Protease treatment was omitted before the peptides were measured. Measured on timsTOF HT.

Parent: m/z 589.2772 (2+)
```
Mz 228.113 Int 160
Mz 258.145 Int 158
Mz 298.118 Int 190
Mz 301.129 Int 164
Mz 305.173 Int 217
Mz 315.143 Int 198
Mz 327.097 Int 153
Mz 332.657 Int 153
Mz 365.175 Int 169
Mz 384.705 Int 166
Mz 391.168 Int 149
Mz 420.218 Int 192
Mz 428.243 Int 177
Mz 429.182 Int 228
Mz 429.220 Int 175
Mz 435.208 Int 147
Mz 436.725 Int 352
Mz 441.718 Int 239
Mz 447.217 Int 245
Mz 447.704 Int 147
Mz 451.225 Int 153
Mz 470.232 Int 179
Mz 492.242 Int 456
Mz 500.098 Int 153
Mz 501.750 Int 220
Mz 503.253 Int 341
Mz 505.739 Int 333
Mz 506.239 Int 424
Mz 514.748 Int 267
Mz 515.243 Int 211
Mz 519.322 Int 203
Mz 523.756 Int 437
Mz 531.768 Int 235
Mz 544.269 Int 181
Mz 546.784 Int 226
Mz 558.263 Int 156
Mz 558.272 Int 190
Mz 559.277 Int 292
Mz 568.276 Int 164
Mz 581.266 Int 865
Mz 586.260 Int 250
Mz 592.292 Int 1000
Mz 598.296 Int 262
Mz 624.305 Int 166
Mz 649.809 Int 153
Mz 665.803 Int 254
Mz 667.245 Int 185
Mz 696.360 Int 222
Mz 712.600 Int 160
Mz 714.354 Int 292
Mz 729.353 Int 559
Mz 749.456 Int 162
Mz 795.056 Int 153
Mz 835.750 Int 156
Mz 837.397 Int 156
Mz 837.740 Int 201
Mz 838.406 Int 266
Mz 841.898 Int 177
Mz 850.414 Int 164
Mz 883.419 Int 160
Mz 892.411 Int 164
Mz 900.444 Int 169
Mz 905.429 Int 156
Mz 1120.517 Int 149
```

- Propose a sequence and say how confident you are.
  DGLYHKWQM (near certain)

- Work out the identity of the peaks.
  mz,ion
592.292,y4
729.353,y5
506.239,b8-NH3^2+
503.253,y7^2+
505.739,b8-H2O^2+
714.354,b6
514.748,b8^2+
586.260,b5
441.718,b7-H2O^2+
531.768,y8^2+
696.360,b6-H2O
365.175,y5^2+
900.444,b7
892.411,y6
883.419,b7-NH3
258.145,a3
558.263,a5

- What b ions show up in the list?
  b5, b6, b7 and b8.